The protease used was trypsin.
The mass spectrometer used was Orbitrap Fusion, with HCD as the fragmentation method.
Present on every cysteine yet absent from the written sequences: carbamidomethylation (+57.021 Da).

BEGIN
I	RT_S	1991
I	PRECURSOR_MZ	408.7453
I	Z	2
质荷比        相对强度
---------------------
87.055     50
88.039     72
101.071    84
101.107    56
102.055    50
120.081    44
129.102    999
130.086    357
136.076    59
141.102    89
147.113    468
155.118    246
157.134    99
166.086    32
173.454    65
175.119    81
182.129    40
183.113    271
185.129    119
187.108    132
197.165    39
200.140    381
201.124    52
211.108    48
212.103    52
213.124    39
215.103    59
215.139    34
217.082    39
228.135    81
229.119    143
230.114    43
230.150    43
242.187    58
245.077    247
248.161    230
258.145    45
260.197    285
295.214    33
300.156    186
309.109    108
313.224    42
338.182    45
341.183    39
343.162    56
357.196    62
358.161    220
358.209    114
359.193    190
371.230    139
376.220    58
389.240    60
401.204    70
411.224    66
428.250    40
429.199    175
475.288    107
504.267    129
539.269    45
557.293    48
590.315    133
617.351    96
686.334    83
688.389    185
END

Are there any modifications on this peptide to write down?
No modifications to list.

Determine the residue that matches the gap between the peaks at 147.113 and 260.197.
Observed difference: 113.084. Matching residue: leucine or isoleucine (L/I). Residue mass: 113.084.

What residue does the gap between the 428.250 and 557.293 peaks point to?
Gap: 129.043 | Match: glutamate (E) | Residue mass: 129.043

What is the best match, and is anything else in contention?
1. KAIDELK	98%

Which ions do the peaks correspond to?
88.039 -> D immonium; 101.107 -> a(1); 102.055 -> E immonium; 129.102 -> y(1)-H2O; 130.086 -> y(1)-NH3; 147.113 -> y(1); 182.129 -> b(2)-H2O; 183.113 -> b(2)-NH3; 200.140 -> b(2); 242.187 -> y(2)-H2O; 260.197 -> y(2); 295.214 -> b(3)-H2O; 300.156 -> AID internal; 313.224 -> b(3); 358.161 -> IDE internal; 371.230 -> y(3)-H2O; 389.240 -> y(3); 411.224 -> b(4)-NH3; 428.250 -> b(4); 429.199 -> AIDE internal; 504.267 -> y(4); 557.293 -> b(5); 617.351 -> y(5); 688.389 -> y(6)
Likely also present: NLDVQTK (2+), giving 228.135 -> b(2); 248.161 -> y(2); 343.162 -> b(3); 376.220 -> y(3); 475.288 -> y(4); 590.315 -> y(5)